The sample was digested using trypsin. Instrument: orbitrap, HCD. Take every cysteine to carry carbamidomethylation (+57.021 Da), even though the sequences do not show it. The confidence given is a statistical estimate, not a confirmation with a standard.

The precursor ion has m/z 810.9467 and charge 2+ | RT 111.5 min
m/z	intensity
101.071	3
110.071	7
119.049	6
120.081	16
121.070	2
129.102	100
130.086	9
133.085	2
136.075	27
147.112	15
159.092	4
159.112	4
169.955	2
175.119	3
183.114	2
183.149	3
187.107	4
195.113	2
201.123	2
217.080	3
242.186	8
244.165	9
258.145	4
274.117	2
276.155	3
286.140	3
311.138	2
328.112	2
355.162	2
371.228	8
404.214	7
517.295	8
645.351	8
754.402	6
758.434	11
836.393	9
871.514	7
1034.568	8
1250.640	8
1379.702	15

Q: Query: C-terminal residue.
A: Lysine (K).

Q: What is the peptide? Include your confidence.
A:
  IKESEYLLQLQEK, very high

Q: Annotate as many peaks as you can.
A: immonium Q (101.071) | y1-H2O+ (129.102) | y1-NH3+ (130.086) | immonium Y (136.075) | y1+ (147.112) | ES internal (217.080) | b2+ (242.186) | y2-H2O+ (258.145) | y2+ (276.155) | b3+ (371.228) | y3+ (404.214) | y4+ (517.295) | y5+ (645.351) | y12++ (754.402) | y6+ (758.434) | y7+ (871.514) | y8+ (1034.568) | y10+ (1250.640) | y11+ (1379.702)

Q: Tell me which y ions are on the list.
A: y1, y2, y3, y4, y5, y6, y7, y8, y10, y11 and y12.

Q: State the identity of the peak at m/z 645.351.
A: That's y5+ at m/z 645.351, in other words the last 5 residues (QLQEK), charge 1+.

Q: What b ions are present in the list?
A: b2 and b3.

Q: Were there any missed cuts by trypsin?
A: 1, namely after K2.